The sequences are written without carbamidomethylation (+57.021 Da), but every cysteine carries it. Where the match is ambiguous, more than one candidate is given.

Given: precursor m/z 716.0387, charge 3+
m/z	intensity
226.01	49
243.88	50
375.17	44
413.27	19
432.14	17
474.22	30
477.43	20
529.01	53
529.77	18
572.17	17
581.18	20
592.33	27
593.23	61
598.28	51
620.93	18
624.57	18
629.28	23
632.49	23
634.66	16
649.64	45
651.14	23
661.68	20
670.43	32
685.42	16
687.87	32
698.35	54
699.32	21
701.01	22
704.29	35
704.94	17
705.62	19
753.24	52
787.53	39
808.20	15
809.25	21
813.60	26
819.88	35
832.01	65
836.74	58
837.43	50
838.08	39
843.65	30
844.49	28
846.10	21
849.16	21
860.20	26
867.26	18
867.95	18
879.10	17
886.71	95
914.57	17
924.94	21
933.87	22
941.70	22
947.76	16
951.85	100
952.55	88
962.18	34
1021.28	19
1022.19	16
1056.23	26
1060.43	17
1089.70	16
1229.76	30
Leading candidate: NEMVNNFIKPGLEDLAVSR
Probability correct: 0.90
Theoretical neutral mass: 2145.0888 Da; Mass error: +2.5 ppm; Cleavages seen: 7 of 18; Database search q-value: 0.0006; Protein: Methionine--tRNA ligase (metG, A0A2T5IPC9); Protein's organism: Trichococcus patagoniensis; Neutral mass: 2145.094 Da; Order taken from the database: N1-E2, N5-F7, P10-L15, A16-R19
Ions assigned:
226.01	49	b2-18
243.88	50	b2
375.17	44	b3
413.27	19	n/a
432.14	17	y4
474.22	30	b4
477.43	20	n/a
529.01	53	y10^2
529.77	18	n/a
572.17	17	n/a
581.18	20	n/a
592.33	27	n/a
593.23	61	y11^2
598.28	51	n/a
620.93	18	n/a
624.57	18	n/a
629.28	23	n/a
632.49	23	n/a
634.66	16	n/a
649.64	45	y12^2
651.14	23	n/a
661.68	20	n/a
670.43	32	b12-18^2
685.42	16	n/a
687.87	32	n/a
698.35	54	n/a
699.32	21	n/a
701.01	22	n/a
704.29	35	n/a
704.94	17	n/a
705.62	19	n/a
753.24	52	n/a
787.53	39	n/a
808.20	15	n/a
809.25	21	n/a
813.60	26	n/a
819.88	35	n/a
832.01	65	n/a
836.74	58	y15^2
837.43	50	n/a
838.08	39	n/a
843.65	30	n/a
844.49	28	n/a
846.10	21	n/a
849.16	21	b7 or b15-18^2
860.20	26	n/a
867.26	18	n/a
867.95	18	n/a
879.10	17	n/a
886.71	95	y16^2
914.57	17	n/a
924.94	21	n/a
933.87	22	b17-18^2
941.70	22	n/a
947.76	16	n/a
951.85	100	y17^2
952.55	88	n/a
962.18	34	b8
1021.28	19	n/a
1022.19	16	n/a
1056.23	26	n/a
1060.43	17	n/a
1089.70	16	n/a
1229.76	30	n/a

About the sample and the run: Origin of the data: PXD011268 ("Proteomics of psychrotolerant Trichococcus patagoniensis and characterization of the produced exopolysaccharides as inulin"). The sample is from Trichococcus patagoniensis. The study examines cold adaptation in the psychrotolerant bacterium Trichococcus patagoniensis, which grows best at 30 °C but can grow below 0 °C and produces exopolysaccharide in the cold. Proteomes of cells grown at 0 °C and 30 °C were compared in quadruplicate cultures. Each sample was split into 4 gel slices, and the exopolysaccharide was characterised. Protein digestion was performed with trypsin. Fragmentation by CID; spectra measured on LTQ Orbitrap. Fragments were measured at unit resolution, so match them within 0.5 m/z.